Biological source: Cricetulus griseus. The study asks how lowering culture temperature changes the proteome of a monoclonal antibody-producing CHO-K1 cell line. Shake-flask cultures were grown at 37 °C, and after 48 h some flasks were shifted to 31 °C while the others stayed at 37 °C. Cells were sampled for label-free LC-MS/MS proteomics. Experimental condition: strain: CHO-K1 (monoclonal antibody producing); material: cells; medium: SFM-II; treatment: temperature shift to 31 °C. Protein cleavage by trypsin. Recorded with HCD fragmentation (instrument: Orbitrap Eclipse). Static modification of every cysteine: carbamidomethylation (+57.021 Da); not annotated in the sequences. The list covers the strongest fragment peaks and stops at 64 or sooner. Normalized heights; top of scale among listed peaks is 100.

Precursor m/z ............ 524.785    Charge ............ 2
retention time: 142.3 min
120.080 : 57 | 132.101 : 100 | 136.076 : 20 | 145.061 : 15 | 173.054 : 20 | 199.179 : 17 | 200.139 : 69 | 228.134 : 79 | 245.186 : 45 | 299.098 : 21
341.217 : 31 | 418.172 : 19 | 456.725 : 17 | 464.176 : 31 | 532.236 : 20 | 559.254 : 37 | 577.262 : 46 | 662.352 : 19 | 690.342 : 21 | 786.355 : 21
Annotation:
132.101 y1
245.186 y2
173.054 b2
464.176 b5
577.262 b6
690.342 b7
341.217 y3-18
299.098 b4-18
559.254 b6-18
145.061 a2
662.352 a7
200.139 int(IN-28)
228.134 int(IN)
120.080 Imm-F
Assignment: DGSGFLINLI
How sure: 0.99
Modified residues: none
Formula: C48H77N11O15
Monoisotopic mass: 1047.5601 Da
Bonds covered: 6 of 9
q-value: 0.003
Measured neutral mass: 1047.555 Da